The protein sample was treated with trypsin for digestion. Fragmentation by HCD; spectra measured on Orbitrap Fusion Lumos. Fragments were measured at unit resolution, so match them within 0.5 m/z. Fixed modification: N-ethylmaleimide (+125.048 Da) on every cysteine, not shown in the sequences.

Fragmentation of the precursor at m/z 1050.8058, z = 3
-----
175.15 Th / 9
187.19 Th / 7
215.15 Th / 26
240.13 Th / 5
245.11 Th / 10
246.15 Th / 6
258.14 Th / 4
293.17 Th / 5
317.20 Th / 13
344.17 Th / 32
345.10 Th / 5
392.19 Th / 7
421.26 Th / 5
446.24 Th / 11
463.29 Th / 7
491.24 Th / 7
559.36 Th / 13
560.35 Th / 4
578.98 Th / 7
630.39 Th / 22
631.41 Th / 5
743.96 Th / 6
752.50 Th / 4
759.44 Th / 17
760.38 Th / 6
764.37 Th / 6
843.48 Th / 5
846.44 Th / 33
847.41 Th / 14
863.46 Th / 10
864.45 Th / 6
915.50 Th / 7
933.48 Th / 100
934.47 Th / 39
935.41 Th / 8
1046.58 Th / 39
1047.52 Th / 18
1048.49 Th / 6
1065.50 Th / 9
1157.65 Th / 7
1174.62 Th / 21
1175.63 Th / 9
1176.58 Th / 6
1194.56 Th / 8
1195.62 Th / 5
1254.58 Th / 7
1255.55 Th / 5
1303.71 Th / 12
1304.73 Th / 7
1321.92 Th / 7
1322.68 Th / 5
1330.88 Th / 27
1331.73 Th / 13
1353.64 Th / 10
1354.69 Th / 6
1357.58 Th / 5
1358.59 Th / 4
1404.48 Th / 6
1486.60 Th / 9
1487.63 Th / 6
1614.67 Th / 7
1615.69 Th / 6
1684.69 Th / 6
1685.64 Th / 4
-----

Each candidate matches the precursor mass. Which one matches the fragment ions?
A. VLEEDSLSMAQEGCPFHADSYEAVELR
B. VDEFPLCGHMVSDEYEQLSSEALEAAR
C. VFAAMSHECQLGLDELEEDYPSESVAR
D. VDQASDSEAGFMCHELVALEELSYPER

B, i.e. VDEFPLCGHMVSDEYEQLSSEALEAAR. The matched b and y ions number 1 for A, 20 for B, 5 for C and 5 for D.

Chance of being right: 0.99
Matched peaks:
  175.15 y1
  187.19 a2
  215.15 b2
  317.20 y3
  344.17 b3
  446.24 y4
  463.29 a4
  491.24 b4
  559.36 y5
  630.39 y6
  631.41 y6 13C
  759.44 y7
  760.38 y7 13C
  846.44 y8
  847.41 y8 13C
  933.48 y9
  934.47 y9 13C
  1046.58 y10
  1047.52 y10 13C
  1157.65 y11-NH3
  1174.62 y11
  1175.63 y11 13C
  1254.58 b10
  1255.55 b10 13C
  1303.71 y12
  1304.73 y12 13C
  1330.88 y23++
  1353.64 b11
  1354.69 b11 13C
  1684.69 b14
  1685.64 b14 13C